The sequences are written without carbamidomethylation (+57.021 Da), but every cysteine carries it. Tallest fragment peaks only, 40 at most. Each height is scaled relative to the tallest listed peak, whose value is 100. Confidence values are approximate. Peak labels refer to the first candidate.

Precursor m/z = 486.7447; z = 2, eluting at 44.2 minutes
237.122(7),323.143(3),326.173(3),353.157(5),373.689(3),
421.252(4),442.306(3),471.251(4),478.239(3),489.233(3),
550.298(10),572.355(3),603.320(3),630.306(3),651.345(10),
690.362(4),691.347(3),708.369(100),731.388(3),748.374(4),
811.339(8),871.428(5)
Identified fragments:
| m/z | ion |
|---|---|
| 421.252 | y3 +FVR |
| 550.298 | y4 +E |
| 651.345 | y5 +T |
| 326.173 | y5++ |
| 708.369 | y6 +G |
| 871.428 | y7 +Y |
| 690.362 | y6-H2O |
| 691.347 | y6-NH3 |
| 237.122 | a2 |
Peptide: TYGTEFVR
Match confidence: confident
Also possible: none
PTMs: none
Theoretical neutral mass: 971.4712 Da
Intensity explained: 75%
Bond coverage: 5 of 7
Neutral mass: 971.475 Da
Specificity: one end was not made by the enzyme
Order not shown by the fragments: F6-R8

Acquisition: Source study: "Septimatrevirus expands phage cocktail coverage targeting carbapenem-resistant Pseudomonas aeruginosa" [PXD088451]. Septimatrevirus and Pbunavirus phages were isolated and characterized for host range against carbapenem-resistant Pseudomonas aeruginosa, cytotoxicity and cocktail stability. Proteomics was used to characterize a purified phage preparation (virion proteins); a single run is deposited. The protein sample was treated with trypsin for digestion. Instrument used: timsTOF HT.